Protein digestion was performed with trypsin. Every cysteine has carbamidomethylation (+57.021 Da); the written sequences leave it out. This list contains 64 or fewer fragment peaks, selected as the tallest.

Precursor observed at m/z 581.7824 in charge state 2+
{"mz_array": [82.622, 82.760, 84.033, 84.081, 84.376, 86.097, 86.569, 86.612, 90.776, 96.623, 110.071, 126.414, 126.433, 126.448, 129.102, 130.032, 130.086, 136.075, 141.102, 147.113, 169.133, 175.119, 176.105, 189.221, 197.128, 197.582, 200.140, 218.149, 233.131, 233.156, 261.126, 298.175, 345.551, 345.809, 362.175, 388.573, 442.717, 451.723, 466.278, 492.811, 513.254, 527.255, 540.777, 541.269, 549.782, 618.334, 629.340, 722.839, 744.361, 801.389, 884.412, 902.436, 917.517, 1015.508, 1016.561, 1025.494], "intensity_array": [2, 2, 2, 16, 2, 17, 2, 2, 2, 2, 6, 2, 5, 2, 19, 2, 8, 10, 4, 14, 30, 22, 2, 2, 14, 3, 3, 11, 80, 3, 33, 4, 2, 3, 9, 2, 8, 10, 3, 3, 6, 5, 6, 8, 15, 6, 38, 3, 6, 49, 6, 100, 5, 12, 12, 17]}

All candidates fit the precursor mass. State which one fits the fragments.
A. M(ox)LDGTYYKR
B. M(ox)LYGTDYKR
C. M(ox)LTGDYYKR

C fits best. Matches (b and y ions) = 7 for A, 6 for B and 10 for C.

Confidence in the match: secure, 99%
Matched peaks:
- 902.436: y7
- 233.131: a2
- 801.389: y6
- 629.340: y4
- 261.126: b2
- 175.119: y1
- 86.097: immonium L/I
- 84.081: immonium K-NH3
- 549.782: precursor-CH4SO^2
- 197.128: b2-CH4SO
- 1015.508: y8
- 136.075: immonium Y
- 451.723: y7^2
- 362.175: b3
- 442.717: y7-H2O^2
- 744.361: y5
- 298.175: b3-CH4SO
- 466.278: y3